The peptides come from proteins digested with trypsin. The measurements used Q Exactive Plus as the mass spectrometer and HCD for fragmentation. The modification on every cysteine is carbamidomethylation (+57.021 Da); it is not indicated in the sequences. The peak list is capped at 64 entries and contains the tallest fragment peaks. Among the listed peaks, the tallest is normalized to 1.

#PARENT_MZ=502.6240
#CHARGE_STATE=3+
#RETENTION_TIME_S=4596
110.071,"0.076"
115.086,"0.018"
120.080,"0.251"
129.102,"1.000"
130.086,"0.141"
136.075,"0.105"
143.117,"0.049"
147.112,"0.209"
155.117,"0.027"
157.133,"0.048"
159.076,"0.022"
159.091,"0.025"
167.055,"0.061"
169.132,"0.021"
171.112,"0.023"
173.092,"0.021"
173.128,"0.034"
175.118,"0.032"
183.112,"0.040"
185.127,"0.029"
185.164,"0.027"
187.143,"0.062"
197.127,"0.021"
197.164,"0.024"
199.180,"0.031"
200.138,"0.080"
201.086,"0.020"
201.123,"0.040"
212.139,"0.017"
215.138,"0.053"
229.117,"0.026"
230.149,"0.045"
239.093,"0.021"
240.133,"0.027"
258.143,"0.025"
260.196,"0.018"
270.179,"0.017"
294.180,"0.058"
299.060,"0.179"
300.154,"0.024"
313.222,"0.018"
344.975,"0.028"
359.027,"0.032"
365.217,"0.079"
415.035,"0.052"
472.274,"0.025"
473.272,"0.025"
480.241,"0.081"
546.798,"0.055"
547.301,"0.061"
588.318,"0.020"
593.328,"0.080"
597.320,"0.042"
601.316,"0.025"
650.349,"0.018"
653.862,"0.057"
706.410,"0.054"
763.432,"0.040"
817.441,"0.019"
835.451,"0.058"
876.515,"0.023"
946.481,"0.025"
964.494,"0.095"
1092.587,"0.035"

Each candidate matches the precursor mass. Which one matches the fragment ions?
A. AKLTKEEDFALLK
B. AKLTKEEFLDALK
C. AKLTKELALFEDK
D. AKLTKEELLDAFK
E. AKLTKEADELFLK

D

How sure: very high
Identified fragments:
147.11,y1
294.18,y2
365.22,y3
183.11,y3²⁺
480.24,y4
593.33,y5
706.41,y6
835.45,y7
964.49,y8
1092.59,y9
546.80,y9²⁺
597.32,y10²⁺
653.86,y11²⁺
200.14,b2
313.22,b3
129.10,y1-H2O
130.09,y1-NH3
817.44,y7-H2O
946.48,y8-H2O
588.32,y10-H2O²⁺
300.15,internal LDA
472.27,internal LTKE
120.08,Imm-F
547.30,y9²⁺ M+1